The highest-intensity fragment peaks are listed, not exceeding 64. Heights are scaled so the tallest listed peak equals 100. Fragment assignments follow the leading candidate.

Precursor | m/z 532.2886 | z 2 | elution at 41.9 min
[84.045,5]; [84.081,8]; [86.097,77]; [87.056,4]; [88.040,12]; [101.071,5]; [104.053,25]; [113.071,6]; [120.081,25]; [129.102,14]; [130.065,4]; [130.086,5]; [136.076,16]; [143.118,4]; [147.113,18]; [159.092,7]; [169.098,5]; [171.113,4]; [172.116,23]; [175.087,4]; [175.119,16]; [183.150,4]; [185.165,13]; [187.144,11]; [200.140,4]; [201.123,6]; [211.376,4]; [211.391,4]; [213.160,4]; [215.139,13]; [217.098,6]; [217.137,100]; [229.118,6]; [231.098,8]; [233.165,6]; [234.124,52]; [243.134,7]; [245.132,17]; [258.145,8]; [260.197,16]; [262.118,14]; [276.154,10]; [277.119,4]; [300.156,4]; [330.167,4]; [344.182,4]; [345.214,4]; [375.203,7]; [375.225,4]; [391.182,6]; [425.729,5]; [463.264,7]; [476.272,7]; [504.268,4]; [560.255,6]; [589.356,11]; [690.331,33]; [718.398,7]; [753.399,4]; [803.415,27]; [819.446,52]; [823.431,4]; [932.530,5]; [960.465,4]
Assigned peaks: 147.11 = y1 +K, 260.20 = y2 +L, 375.23 = y3 +D, 476.27 = y4 +T, 589.36 = y5 +L, 718.40 = y6 +E, 819.45 = y7 +T, 932.53 = y8 +I, 245.13 = b2 +MI, 129.10 = y1-H2O, 130.09 = y1-NH3, 217.14 = a2, 187.14 = IT-CO internal, 201.12 = DL-CO internal, 215.14 = IT internal, 229.12 = DL internal, 231.10 = TE internal, 243.13 = EL internal, 330.17 = LTD internal, 344.18 = ITE internal, 84.05 = imm E-H2O, 84.08 = imm K-NH3, 86.10 = imm L/I, 88.04 = imm D, 104.05 = imm M
Interpretation: MITELTDLK
Estimated probability: 99%
Formula: C46H82N10O16S | Calculated monoisotopic mass: 1062.5631 Da | Mass error: -0.4 ppm | Observed mass: 1062.563 Da | Order taken from the database: none
Probable second peptide in the scan: NFLGELDEK (2+, m/z 532.77): 262.12 = b2, 276.15 = y2, 375.20 = b3, 391.18 = y3, 504.27 = y4, 690.33 = y6, 803.42 = y7

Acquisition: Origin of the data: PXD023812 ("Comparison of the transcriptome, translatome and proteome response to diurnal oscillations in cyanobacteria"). Taxon: Synechocystis sp. PCC 6803 substr. GT-I. Conditions of this sample: strain: PCC 6803 substrain GT-I; material: cells; medium: BG-11; setting: turbidostat photobioreactor, artificial day-night light regime, 7% CO2. Protease used: trypsin. Tandem mass spectra were obtained on Q Exactive HF by means of HCD fragmentation.